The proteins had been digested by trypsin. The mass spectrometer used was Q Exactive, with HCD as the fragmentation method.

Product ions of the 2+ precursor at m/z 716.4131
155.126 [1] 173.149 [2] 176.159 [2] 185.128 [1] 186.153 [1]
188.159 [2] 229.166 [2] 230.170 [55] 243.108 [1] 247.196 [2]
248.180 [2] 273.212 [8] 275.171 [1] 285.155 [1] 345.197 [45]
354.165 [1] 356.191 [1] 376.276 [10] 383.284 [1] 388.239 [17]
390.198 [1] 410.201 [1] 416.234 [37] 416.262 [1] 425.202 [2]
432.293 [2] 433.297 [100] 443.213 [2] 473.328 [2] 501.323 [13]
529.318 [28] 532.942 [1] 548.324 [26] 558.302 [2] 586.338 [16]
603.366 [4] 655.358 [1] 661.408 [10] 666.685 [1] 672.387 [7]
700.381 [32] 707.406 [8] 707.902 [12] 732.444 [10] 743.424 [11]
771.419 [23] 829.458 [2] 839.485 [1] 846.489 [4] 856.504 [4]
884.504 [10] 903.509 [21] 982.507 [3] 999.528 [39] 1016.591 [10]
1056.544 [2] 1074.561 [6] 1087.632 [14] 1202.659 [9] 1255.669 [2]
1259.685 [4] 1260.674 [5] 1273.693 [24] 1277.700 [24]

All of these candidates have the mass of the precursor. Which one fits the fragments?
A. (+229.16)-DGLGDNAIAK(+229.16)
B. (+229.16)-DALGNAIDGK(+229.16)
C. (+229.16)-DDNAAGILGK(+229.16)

(+229.16)-DALGNAIDGK(+229.16), listed as B. Match counts for b and y ions: 4 for A, 18 for B and 6 for C.

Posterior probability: 0.99
Assignments: AL internal = 185.128 | intact tag = 230.170 | GNA internal = 243.108 | LGN internal = 285.155 | b1 = 345.197 | ALGN internal = 356.191 | y1 = 376.276 | a2 = 388.239 | b2 = 416.234 | y2 = 433.297 | a3 = 501.323 | b3 = 529.318 | y3 = 548.324 | b4 = 586.338 | y4 = 661.408 | a5 = 672.387 | b5 = 700.381 | p-H2O++ = 707.406 | p-NH3++ = 707.902 | y5 = 732.444 | a6 = 743.424 | b6 = 771.419 | y6-NH3 = 829.458 | y6 = 846.489 | a7 = 856.504 | b7 = 884.504 | y7 = 903.509 | b8-NH3 = 982.507 | b8 = 999.528 | y8 = 1016.591 | b9 = 1056.544 | y9 = 1087.632